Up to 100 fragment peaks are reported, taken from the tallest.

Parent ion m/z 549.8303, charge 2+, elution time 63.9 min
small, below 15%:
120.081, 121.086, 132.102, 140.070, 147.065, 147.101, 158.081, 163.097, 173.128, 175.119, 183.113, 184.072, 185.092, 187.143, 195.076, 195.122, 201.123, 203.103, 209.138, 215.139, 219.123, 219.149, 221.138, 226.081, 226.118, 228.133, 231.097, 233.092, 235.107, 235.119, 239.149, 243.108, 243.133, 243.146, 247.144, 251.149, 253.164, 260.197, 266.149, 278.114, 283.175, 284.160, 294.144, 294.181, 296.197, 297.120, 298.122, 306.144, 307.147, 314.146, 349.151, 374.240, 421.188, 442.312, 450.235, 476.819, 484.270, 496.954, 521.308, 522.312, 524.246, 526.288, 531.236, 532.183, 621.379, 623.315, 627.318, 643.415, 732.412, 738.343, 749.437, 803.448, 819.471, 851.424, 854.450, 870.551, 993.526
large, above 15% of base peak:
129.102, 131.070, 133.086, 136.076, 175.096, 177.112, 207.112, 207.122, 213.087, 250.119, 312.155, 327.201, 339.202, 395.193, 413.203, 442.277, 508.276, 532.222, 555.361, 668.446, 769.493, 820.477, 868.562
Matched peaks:
y1	175.119
a2	203.103
b2-H2O	213.087
b2	231.097
b3-H2O	312.155
b4-H2O	413.203
y4	442.277
b5-H2O	526.288
y5	555.361
y6	668.446
y7	769.493
y8	868.562
Suggested sequence: ETVTLLPVAR
Confidence: confident, 99%
Modifications: none; Formula: C49H87N13O15; Calculated mass: 1097.6445 Da; Error: +1.4 ppm; Explained intensity: 34%; Measured neutral mass: 1097.646 Da; Order not shown by the fragments: E1-T2, P7-A9

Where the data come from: Source species: Homo sapiens. The sample: extract: HLA-I bound peptides (immunoprecipitation). The peptides were not produced by a protease digestion step. Acquired on Orbitrap Fusion Lumos with HCD.